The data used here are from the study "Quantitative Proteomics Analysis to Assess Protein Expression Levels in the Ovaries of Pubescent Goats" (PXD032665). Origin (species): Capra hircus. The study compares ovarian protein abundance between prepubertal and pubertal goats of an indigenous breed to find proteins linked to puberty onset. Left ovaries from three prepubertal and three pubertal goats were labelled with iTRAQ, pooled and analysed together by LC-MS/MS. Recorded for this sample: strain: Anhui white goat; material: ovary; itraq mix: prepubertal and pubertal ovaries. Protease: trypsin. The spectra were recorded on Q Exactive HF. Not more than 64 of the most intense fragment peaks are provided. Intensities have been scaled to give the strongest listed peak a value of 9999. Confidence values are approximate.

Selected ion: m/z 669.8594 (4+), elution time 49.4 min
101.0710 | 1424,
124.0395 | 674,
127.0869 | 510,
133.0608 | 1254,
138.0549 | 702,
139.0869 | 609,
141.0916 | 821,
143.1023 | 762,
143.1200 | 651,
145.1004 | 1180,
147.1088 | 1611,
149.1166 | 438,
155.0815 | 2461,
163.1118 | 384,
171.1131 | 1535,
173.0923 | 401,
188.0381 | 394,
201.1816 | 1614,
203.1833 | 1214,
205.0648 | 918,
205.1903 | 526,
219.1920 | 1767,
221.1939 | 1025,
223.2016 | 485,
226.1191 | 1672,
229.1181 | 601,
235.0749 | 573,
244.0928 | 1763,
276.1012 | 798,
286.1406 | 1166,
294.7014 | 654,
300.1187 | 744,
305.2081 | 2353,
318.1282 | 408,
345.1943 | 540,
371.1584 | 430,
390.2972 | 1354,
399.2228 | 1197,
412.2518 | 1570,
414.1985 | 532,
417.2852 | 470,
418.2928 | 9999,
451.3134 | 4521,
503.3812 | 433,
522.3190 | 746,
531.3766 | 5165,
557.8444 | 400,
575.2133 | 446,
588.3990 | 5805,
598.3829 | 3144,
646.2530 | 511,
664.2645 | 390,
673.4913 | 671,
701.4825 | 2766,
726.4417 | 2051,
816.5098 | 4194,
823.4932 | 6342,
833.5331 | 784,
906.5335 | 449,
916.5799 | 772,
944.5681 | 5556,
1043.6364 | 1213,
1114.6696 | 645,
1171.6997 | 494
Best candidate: (itraq8)-IIGLDQVAGM(ox)SETAM(ox)PGAFK(itraq8) (99%)
Molecular formula: C103[13C]14H194N28[15N]2O36S2 | Mass error: -1.5 ppm | Matched intensity: 75% | Observed mass: 2675.408 Da | Order taken from the database: M10-M15, G17-A18
Marked peaks: 451.3134 = y1 | 598.3829 = y2 | 726.4417 = y4 | 823.4932 = y5 | 412.2518 = y5(2+) | 418.2928 = b1 | 531.3766 = b2 | 588.3990 = b3 | 701.4825 = b4 | 816.5098 = b5 | 944.5681 = b6 | 1043.6364 = b7 | 1114.6696 = b8 | 1171.6997 = b9 | 906.5335 = y6-CH4SO | 390.2972 = a1 | 503.3812 = a2 | 673.4913 = a4 | 127.0869 = int. PG-CO | 155.0815 = int. PG | 171.1131 = int. IG | 173.0923 = int. TA | 205.0648 = int. GM(ox) | 226.1191 = int. PGA | 229.1181 = int. LD | 235.0749 = int. M(ox)S | 244.0928 = int. DQ | 276.1012 = int. AGM(ox) | 286.1406 = int. GLD | 300.1187 = int. SET-H2O | 318.1282 = int. SET | 399.2228 = int. IGLD | 414.1985 = int. GLDQ | 101.0710 = imm(Q)